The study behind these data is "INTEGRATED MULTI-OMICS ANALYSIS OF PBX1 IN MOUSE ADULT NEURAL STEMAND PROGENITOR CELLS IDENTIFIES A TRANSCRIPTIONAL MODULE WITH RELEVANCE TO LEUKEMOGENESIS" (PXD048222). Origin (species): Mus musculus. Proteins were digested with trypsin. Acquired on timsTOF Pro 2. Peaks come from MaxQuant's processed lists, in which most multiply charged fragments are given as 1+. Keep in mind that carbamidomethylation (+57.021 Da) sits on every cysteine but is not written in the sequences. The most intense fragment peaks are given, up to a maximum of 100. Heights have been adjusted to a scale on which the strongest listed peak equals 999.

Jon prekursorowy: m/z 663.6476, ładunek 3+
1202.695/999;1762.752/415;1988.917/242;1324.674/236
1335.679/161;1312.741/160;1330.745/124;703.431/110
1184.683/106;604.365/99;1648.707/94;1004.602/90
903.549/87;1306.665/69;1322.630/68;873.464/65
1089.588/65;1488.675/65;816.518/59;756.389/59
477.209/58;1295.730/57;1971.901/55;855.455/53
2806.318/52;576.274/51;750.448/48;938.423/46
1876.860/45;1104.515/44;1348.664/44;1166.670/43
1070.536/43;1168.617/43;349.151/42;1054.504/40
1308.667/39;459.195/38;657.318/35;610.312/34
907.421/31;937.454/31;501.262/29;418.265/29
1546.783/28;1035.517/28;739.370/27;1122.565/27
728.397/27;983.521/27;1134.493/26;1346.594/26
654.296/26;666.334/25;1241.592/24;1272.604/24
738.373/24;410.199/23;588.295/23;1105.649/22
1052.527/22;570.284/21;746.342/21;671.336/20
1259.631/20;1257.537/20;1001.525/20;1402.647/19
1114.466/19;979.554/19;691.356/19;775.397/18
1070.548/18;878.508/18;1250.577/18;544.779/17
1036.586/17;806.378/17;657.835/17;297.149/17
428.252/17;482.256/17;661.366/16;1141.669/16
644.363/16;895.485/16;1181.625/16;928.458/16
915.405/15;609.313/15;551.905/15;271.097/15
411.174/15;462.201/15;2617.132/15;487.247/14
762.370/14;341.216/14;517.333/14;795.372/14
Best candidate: LLNCSEFAFTDTAKEDK - 90%
Molecular formula: C86H133N21O31S; Monoisotopic mass: 1987.9197 Da; Precursor error: +0.6 ppm; Intensity explained: 19%; Backbone bonds with an ion: 9 of 16; From protein: Vacuolar protein sorting-associated protein 33B (Vps33b, P59016); Organism: Mus musculus; Order not shown by the fragments: S5-E6, F7-A8, T12-K17
Ions assigned: y6 at 691.356 | y7 at 806.378 | y8 at 907.421 | y9 at 1054.504 | y11 at 1272.604 | y13 at 1488.675 | y14 at 1648.707 | y15 at 1762.752 | y16 2+ at 938.423 | b3 at 341.216 | y4-H2O at 501.262 | p at 1988.917